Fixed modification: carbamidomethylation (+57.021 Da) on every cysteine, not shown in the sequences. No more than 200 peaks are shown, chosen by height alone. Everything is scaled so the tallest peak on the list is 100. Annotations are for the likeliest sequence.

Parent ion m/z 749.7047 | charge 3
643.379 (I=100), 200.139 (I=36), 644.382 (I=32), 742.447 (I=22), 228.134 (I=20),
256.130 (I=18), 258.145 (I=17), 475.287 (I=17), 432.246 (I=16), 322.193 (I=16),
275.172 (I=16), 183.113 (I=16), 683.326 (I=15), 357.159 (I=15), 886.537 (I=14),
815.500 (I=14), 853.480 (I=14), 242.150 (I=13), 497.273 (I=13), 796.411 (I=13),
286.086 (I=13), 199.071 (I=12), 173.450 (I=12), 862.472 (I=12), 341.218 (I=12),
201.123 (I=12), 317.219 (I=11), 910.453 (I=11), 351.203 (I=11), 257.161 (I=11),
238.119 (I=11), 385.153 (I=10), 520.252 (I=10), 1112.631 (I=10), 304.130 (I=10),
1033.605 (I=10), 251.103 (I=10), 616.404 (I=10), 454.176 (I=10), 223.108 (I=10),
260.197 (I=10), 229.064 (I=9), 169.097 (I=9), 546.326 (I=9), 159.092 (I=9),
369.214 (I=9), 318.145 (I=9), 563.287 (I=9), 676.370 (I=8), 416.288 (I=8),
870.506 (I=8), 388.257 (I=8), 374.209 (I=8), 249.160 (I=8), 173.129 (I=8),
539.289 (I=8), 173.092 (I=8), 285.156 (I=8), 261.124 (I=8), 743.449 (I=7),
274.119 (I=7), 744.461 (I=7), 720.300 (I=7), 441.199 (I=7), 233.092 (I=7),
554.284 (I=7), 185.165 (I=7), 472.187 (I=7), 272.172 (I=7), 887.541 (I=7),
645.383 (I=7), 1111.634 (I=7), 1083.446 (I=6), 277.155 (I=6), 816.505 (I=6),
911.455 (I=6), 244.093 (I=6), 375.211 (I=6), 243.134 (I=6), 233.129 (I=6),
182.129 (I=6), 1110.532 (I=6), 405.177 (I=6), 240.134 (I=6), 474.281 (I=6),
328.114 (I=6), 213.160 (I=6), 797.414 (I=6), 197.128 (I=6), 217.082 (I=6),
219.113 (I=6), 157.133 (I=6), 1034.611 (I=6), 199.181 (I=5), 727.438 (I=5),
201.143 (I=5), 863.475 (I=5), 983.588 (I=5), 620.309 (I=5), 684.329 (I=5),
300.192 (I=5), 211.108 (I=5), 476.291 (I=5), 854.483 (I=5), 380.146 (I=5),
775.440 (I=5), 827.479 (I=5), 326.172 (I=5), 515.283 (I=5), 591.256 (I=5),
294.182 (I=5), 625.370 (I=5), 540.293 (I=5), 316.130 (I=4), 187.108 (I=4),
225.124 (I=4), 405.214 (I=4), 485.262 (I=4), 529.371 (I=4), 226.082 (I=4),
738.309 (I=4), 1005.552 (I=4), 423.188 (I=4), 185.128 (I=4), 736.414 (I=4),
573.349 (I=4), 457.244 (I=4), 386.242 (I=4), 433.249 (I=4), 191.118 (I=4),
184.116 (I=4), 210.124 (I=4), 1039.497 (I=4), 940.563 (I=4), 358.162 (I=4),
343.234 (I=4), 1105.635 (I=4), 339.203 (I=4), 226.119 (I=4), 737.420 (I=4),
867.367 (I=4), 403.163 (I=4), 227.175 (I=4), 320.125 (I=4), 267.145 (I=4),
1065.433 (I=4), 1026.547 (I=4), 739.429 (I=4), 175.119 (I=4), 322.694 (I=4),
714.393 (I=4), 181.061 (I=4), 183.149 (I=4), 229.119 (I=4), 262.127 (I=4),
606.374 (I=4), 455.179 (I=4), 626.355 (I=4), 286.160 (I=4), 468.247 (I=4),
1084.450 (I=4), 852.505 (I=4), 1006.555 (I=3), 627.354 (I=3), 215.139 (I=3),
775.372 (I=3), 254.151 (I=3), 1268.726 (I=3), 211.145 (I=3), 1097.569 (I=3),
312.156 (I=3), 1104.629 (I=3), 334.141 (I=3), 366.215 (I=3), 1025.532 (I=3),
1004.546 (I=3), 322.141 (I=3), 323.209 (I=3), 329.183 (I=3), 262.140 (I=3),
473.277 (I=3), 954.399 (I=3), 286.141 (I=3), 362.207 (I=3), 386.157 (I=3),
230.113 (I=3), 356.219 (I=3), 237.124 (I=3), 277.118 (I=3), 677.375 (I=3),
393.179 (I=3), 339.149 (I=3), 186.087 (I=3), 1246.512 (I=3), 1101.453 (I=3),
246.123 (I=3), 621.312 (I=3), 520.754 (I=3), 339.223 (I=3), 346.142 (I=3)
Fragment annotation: 275.172 = y2, 388.257 = y3, 475.287 = y4, 546.326 = y5, 643.379 = y6, 322.193 = y6^2+, 742.447 = y7, 870.506 = y8, 983.588 = y9, 173.092 = b2, 423.188 = b4, 738.309 = b6, 1101.453 = b9, 257.161 = y2-18, 258.145 = y2-17, 625.370 = y6-18, 626.355 = y6-17, 853.480 = y8-17, 318.145 = b3-18, 405.177 = b4-18, 591.256 = b5-18, 720.300 = b6-18, 867.367 = b7-18, 954.399 = b8-18, 1083.446 = b9-18, 1246.512 = b10-18, 238.119 = int(PAS-18), 256.130 = int(PAS), 329.183 = int(SIQ), 341.218 = int(LQV), 369.214 = int(PASI), 380.146 = int(SEY), 385.153 = int(SWE-18), 403.163 = int(SWE), 405.214 = int(YLQ), 497.273 = int(PASIQ), 159.092 = immonium W, 322.694 = y6^2+ isotope, 386.157 = int(SWE-18) isotope, 476.291 = y4 isotope, 644.382 = y6 isotope, 645.383 = y6 2nd isotope, 743.449 = y7 isotope, 854.483 = y8-17 isotope, 1084.450 = b9-18 isotope
Proposed peptide: ATYSWEFSEYLQVPASIQK
Confidence in the match: very high
Runners-up: none in contention
Modifications: none
Calculated monoisotopic mass: 2246.0895 Da
Mass error: +1.2 ppm
Explained intensity: 33%
Backbone bonds with an ion: 12 of 18
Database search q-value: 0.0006
Source protein: Elongation factor G (fusA, Q8R602)
Residues: 667-685
Species: Fusobacterium nucleatum
Stretches of unproven order: A1-T2, Y3-S4, W5-E6, F7-E9, Q18-K19

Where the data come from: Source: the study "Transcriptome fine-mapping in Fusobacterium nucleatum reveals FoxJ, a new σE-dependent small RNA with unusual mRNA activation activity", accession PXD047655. Source species: Fusobacterium nucleatum subsp. nucleatum ATCC 23726. Experimental condition: strain: ATCC 23726; material: cells; genome: NZ_CP028109.1. Protein digestion was performed with trypsin. Fragmentation: HCD; instrument: Orbitrap Fusion.